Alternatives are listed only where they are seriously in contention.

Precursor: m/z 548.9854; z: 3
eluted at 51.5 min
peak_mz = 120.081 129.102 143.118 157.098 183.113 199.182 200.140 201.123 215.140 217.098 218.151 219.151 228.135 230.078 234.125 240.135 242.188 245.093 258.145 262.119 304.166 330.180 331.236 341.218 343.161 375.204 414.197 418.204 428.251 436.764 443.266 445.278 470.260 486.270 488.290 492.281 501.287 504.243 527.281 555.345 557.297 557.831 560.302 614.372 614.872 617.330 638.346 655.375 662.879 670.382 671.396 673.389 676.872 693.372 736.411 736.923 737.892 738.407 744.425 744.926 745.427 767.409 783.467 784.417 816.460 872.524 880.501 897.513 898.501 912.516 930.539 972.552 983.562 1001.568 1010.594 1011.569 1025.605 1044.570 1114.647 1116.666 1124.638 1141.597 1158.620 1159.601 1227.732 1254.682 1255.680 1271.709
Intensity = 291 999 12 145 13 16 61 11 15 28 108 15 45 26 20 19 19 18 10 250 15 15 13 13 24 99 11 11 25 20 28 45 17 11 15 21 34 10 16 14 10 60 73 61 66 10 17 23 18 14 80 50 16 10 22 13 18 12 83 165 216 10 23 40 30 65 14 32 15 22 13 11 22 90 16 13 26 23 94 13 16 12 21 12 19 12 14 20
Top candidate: GVFNIIEKAIDNLKA (confidence 0.99)
Monoisotopic mass: 1643.9247 Da; Share of listed intensity explained: 83%; Cleavages seen: 12 of 14; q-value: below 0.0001; Protein: Cytidylate kinase (cmk, Q6LZK1); Position in protein: 164-178; Protein's organism: Methanococcus maripaludis
Annotated peaks:
- 218.151: y2
- 331.236: y3
- 445.278: y4
- 560.302: y5
- 673.389: y6
- 744.425: y7
- 872.524: y8
- 436.764: y8++
- 1001.568: y9
- 501.287: y9++
- 1114.647: y10
- 557.831: y10++
- 1227.732: y11
- 614.372: y11++
- 671.396: y12++
- 744.926: y13++
- 157.098: b2
- 304.166: b3
- 418.204: b4
- 972.552: b9
- 200.140: y2-H2O
- 201.123: y2-NH3
- 428.251: y4-NH3
- 655.375: y6-H2O
- 983.562: y9-H2O
- 492.281: y9-H2O++
- 662.879: y12-NH3++
- 736.411: y13-NH3++
- 129.102: a2
- 228.135: internal NI
- 230.078: internal DN
- 234.125: internal FN-CO
- 240.135: internal EK-H2O
- 242.188: internal LK
- 258.145: internal EK
- 262.119: internal FN
- 341.218: internal NII
- 343.161: internal IDN
- 375.204: internal FNI
- 414.197: internal AIDN
- 470.260: internal NIIE
- 488.290: internal FNII
- 120.081: immonium F
- 614.872: y11++ isotope
- 745.427: y13++ isotope

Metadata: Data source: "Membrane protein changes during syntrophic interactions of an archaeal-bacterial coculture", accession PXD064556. Species in the dataset: Nitratidesulfovibrio vulgaris str. Hildenborough and Methanococcus maripaludis S2. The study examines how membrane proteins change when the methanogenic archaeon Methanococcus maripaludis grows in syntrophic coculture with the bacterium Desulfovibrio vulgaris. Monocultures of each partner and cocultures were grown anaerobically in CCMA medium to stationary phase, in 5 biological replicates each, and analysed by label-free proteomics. Sample conditions: treatment: monoculture; material: whole cells; medium: CCMA medium, anaerobic, 37 °C; time: stationary phase. The proteins were cleaved with trypsin. The fragmentation method was HCD, and the measurements were made on Orbitrap Exploris 480.